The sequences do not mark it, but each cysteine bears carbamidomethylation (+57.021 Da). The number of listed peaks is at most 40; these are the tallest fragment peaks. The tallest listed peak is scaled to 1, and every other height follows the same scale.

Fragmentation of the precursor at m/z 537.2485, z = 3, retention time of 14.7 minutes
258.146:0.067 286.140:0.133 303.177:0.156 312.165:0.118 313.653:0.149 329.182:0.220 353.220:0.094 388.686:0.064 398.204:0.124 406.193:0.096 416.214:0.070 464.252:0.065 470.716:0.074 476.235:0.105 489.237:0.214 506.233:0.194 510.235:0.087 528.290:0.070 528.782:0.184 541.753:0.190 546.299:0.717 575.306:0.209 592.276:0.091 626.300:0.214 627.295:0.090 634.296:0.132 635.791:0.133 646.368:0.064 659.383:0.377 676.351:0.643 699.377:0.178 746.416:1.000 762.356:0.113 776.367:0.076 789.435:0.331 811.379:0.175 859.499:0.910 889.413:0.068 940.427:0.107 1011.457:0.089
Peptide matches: unidentified
Precursor neutral mass: 1608.724 Da

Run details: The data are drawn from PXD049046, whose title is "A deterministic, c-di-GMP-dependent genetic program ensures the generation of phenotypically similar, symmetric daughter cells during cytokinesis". The sample derives from Myxococcus xanthus. Proteins were subjected to digestion with trypsin. Instrument: Orbitrap Exploris 480; fragmentation: HCD.